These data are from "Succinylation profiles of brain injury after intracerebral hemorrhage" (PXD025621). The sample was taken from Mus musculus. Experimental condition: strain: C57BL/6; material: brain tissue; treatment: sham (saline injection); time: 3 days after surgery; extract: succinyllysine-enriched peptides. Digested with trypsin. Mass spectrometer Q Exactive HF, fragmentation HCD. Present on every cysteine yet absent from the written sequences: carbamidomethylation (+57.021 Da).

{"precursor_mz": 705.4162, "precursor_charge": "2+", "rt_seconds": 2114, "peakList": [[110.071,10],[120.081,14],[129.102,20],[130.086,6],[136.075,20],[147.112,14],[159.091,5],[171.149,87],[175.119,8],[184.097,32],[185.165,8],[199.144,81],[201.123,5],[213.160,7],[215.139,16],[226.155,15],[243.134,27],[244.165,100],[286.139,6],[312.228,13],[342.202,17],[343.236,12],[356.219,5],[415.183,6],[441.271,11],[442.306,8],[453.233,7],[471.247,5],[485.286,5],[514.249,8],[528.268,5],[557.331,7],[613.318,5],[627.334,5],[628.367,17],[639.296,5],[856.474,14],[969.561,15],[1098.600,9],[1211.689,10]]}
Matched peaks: y1 at 147.112, y2 at 244.165, y3 at 343.236, y4 at 442.306, y5 at 557.331, y6 at 628.367, y7 at 856.474, y8 at 969.561, y8++ at 485.286, y9 at 1098.600, y10 at 1211.689, b2 at 199.144, b3 at 312.228, b4 at 441.271, y1-H2O at 129.102, y1-NH3 at 130.086, y2-H2O at 226.155, a2 at 171.149, int VL-CO at 185.165, int VL at 213.160, int LE-CO at 215.139, int LE at 243.134, int ADV at 286.139, int LK(+100.02) at 342.202, int LEL at 356.219, int K(+100.02)AD at 415.183, int ELK(+100.02)-H2O at 453.233, int ELK(+100.02) at 471.247, int K(+100.02)ADV at 514.249, int LK(+100.02)AD at 528.268
Putative peptide: VVLELK(+100.02)ADVVPK
Match probability: 0.99
Mods: succinylation on K6; Monoisotopic mass: 1408.8177 Da; Error: +0.1 ppm; Explained intensity: 84%; Bond coverage: 10 of 11; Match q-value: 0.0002; Taxon: Mus musculus; Neutral mass: 1408.818 Da